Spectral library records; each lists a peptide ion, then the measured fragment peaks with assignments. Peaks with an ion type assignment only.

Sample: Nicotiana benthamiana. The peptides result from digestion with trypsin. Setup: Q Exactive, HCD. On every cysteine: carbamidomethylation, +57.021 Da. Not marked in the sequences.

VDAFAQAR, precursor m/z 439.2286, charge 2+
158.092: 25 <y1-NH3>
175.119: 100 <y1>
187.107: 41 <a2>
215.102: 59 <b2>
445.251: 63 <y4>
592.319: 47 <y5>
663.355: 90 <y6>
778.385: 74 <y7>
Posterior probability: 99%

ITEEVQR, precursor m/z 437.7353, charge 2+
175.119: 16 <y1>
187.144: 32 <a2>
197.128: 9 <b2-H2O>
203.103: 6 <internal-TE-CO>
213.087: 4 <internal-TE-H2O>
215.139: 13 <b2>
231.098: 8 <internal-TE>
241.081: 2 <internal-EE-H2O>
259.093: 3 <internal-EE>
286.151: 6 <y2-NH3>
303.177: 8 <y2>
326.172: 2 <b3-H2O>
360.141: 2 <internal-TEE>
372.189: 1 <y6-H2O^2>
381.194: 2 <y6^2>
385.220: 2 <y3-NH3>
402.246: 16 <y3>
513.278: 3 <y4-H2O>
514.263: 2 <y4-NH3>
531.289: 33 <y4>
642.322: 8 <y5-H2O>
660.331: 86 <y5>
743.373: 5 <y6-H2O>
761.378: 100 <y6>
Posterior probability: 99%

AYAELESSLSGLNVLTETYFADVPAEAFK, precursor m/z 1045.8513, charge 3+
183.112: 6 <y3^2>
197.128: 8 <internal-VP>
201.086: 14 <internal-AE>
207.112: 7 <a2>
215.139: 9 <internal-LT>
235.107: 18 <b2>
265.117: 6 <internal-TY>
294.181: 13 <y2>
298.140: 7 <internal-PAE>
306.144: 9 <b3>
314.170: 7 <internal-AEL>
365.217: 10 <y3>
369.176: 11 <internal-PAEA>
435.186: 21 <b4>
494.261: 9 <y4>
516.244: 7 <internal-PAEAF>
548.271: 16 <b5>
662.349: 100 <y6>
677.309: 19 <b6>
761.418: 32 <y7>
851.373: 6 <b8>
876.448: 41 <y8>
946.450: 17 <b9-H2O>
947.483: 59 <y9>
964.466: 7 <b9>
1051.494: 8 <b10>
1094.549: 73 <y10>
1257.615: 27 <y11>
1335.638: 9 <b13>
1358.668: 18 <y12>
1434.694: 18 <b14>
1487.705: 13 <y13>
1588.749: 16 <y14>
1701.823: 9 <y15>
Posterior probability: 99%

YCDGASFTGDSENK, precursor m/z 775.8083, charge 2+
244.091: 8 <internal-EN>
244.126: 5 <y2-NH3>
261.155: 17 <y2>
276.064: 17 <internal-CD>
296.106: 20 <a2>
324.101: 41 <b2>
333.085: 20 <internal-CDG>
372.184: 4 <y3-H2O>
404.124: 15 <internal-CDGA>
439.128: 23 <b3>
477.229: 39 <y4>
496.149: 7 <b4>
539.189: 11 <a5>
567.185: 4 <b5>
592.253: 10 <y5>
649.277: 36 <y6>
654.212: 4 <b6>
685.269: 5 <y13-H2O^2>
694.269: 5 <y13^2>
732.312: 4 <y7-H2O>
733.299: 4 <y7-NH3>
750.326: 49 <y7>
897.392: 41 <y8>
984.424: 81 <y9>
1055.454: 17 <y10>
1112.481: 53 <y11>
1209.506: 14 <y12-H2O>
1210.490: 8 <y12-NH3>
1227.512: 100 <y12>
Posterior probability: 99%

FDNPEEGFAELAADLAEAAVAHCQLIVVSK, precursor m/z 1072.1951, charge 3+
212.103: 18 <internal-NP>
227.102: 53 <internal-PE>
234.144: 51 <y2>
258.108: 16 <internal-AAD>
263.102: 55 <b2>
333.212: 64 <y3>
341.144: 16 <internal-NPE>
356.144: 49 <internal-PEE>
377.146: 54 <b3>
413.166: 23 <internal-PEEG>
432.282: 65 <y4>
545.372: 18 <y5>
586.212: 31 <b5-NH3>
798.425: 17 <y15^2>
936.376: 36 <b8>
946.527: 24 <y8>
946.815: 50 <y27^3>
947.149: 100 <y27^3+i>
983.522: 58 <y19^2>
1007.427: 19 <b9>
1040.069: 50 <y20^2>
1083.588: 44 <y9>
1104.580: 51 <y21^2>
1140.103: 91 <y22^2>
1154.638: 68 <y10>
1213.636: 36 <y23^2>
1233.154: 22 <y24-H2O^2>
1242.158: 86 <y24^2>
1253.688: 44 <y11>
1306.663: 54 <y25^2>
1324.740: 27 <y12>
1395.781: 35 <y13>
1419.722: 29 <y27^2>
1441.659: 27 <b27^2>
1524.810: 24 <y14>
1595.853: 32 <y15>
Posterior probability: 99%

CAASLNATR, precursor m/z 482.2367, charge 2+
158.092: 5 <y1-NH3>
175.118: 13 <y1>
201.123: 4 <internal-SL>
204.080: 64 <a2>
232.075: 30 <b2>
276.168: 3 <y2>
303.112: 22 <b3>
330.180: 3 <y3-NH3>
347.205: 3 <y3>
461.246: 18 <y4>
473.236: 3 <precursor-H2O^2>
574.334: 16 <y5>
661.364: 50 <y6>
714.397: 4 <y7-H2O>
715.386: 4 <y7-NH3>
732.400: 100 <y7>
803.432: 20 <y8>
Posterior probability: 99%